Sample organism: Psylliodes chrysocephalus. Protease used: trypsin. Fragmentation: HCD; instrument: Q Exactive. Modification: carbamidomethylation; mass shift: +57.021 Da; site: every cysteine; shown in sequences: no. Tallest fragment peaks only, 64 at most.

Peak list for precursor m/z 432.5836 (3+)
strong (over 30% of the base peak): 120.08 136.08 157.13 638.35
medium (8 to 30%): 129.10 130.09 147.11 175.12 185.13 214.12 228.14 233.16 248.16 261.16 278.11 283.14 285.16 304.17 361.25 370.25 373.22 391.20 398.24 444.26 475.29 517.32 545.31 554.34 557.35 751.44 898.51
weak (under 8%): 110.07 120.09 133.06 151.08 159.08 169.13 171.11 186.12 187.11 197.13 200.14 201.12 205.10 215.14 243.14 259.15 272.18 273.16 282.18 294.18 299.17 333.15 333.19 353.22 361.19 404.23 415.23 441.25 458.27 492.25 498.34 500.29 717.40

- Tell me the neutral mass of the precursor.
  1294.729 Da, i.e. (m/z − 1.00728) × 3.

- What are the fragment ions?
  {"Imm-F": 120.08, "y1-H2O": 129.10, "y1-NH3": 130.09, "Imm-Y": 136.08, "y1": 147.11, "a2": 157.13, "int. IG": 171.11, "b2": 185.13, "int. IT-H2O": 197.13, "int. NI-CO": 200.14, "int. GGV": 214.12, "int. IT": 215.14, "int. NI": 228.14, "int. FL-CO": 233.16, "y2": 248.16, "int. FL": 261.16, "int. YN": 278.11, "b4": 299.17, "int. GVF": 304.17, "y3": 361.25, "a5": 370.25, "int. LYN": 391.20, "b5": 398.24, "y4-NH3": 458.27, "y4": 475.29, "int. YNIT": 492.25, "b6": 545.31, "y5": 638.35, "y6": 751.44, "y7": 898.51}

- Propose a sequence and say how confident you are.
  1) AIGGVFLYNITK, probability 99%

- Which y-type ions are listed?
  y1, y2, y3, y4, y5, y6 and y7.

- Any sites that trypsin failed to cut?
  Zero.

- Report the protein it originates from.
  Peroxisomal multifunctional enzyme type 2 (PSYICH_LOCUS8535, A0A9P0GF57), residues 629 to 640.